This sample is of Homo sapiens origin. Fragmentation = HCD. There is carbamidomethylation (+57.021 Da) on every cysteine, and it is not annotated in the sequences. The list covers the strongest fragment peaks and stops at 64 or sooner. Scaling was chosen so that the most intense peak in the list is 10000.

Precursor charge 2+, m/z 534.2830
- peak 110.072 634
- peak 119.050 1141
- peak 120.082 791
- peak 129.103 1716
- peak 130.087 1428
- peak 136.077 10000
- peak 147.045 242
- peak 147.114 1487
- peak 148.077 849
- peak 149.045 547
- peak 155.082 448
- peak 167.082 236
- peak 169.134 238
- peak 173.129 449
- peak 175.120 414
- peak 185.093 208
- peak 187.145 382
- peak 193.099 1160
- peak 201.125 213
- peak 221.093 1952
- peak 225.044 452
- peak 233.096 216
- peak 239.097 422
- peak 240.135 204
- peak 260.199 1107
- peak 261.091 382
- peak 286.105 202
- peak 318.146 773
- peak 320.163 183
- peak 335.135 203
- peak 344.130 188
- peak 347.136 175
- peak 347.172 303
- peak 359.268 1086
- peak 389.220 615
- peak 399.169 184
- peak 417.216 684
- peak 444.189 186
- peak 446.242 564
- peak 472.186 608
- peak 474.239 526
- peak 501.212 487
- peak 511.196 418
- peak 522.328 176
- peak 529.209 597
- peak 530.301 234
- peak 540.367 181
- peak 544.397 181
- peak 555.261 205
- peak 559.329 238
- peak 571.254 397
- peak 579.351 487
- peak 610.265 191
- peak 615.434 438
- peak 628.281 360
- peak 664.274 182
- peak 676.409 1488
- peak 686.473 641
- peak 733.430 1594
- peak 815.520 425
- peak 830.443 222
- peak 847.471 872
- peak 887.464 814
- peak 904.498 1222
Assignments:
ion	m/z
y(1) +K	147.114
y(2) +L	260.199
y(3) +V	359.268
y(4) +Y	522.328
y(5) +G	579.351
y(6) +P	676.409
y(7) +G	733.430
y(8) +N	847.471
y(9) +G	904.498
b(2) +YG	221.093
b(3) +N	335.135
y(1)-H2O	129.103
y(1)-NH3	130.087
y(8)-NH3	830.443
y(9)-NH3	887.464
b(5)-NH3	472.186
b(6)-NH3	529.209
a(2)	193.099
int GP	155.082
int PGY	318.146
int GYV	320.163
int PGYV	417.216
int PGYVL	530.301
imm Y	136.077
Putative peptide: YGNGPGYVLK
Est. probability: 99%
Modified residues: none | Monoisotopic mass: 1066.5447 Da | Error: +6.3 ppm | Order not shown by the fragments: none